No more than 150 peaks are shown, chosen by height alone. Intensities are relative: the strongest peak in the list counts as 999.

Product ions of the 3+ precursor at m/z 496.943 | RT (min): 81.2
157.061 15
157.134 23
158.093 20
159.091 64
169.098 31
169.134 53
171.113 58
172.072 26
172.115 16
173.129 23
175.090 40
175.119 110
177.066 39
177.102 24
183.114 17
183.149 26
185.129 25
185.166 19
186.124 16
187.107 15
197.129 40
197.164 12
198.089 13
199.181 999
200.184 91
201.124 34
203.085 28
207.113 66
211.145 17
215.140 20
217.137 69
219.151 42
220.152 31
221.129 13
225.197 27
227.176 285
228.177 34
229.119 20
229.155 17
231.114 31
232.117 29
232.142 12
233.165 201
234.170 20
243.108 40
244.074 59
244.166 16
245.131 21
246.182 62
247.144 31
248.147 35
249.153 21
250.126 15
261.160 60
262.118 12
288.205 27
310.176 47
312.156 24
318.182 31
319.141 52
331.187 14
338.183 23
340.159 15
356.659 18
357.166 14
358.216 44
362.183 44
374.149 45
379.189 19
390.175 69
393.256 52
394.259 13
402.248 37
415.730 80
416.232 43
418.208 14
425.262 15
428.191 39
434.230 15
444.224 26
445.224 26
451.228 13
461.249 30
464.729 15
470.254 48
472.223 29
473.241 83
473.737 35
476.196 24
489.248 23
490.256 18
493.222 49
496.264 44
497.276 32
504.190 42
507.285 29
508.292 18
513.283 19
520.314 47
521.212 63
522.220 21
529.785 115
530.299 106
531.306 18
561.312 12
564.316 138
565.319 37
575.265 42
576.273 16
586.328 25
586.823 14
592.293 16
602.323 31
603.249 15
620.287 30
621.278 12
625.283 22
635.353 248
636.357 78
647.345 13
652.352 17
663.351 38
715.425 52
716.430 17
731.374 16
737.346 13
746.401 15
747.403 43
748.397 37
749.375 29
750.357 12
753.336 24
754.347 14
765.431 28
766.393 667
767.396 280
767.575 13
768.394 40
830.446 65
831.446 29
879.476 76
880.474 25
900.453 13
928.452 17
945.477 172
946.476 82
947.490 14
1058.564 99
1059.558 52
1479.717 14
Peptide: GLFIIDDK[Carbamidomethyl]QNLR
Match confidence: 0.90
Mods: carbamidomethylation on K8
Molecular formula: C66H109N19O20
Calculated monoisotopic mass: 1487.8096 Da
Protein: thioredoxin-dependent peroxiredoxin (692638, A0A8R2G729)
Order taken from the database: G1-L2
Peaks accounted for: 158.093 is y(1)-NH3, 171.113 is b(2), 172.115 is b(2) isotope, 175.119 is y(1), 288.205 is y(2), 318.182 is b(3), 358.216 is y(5)++, 402.248 is y(3), 415.730 is y(6)++, 416.232 is y(6)++ isotope, 464.729 is y(7)-NH3++, 473.241 is y(7)++, 513.283 is y(4)-NH3, 529.785 is y(8)++, 530.299 is y(4), 531.306 is y(4) isotope, 586.328 is y(9)++, 715.425 is y(5), 716.430 is y(5) isotope, 830.446 is y(6), 831.446 is y(6) isotope, 928.452 is y(7)-NH3, 945.477 is y(7), 946.476 is y(7) isotope, 1058.564 is y(8), 1059.558 is y(8) isotope

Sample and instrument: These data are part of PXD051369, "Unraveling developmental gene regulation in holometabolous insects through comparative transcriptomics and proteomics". In terms of species, the sample is from Bombyx mori. The digest was prepared with trypsin. Spectra were recorded on Orbitrap Exploris 480 using HCD fragmentation.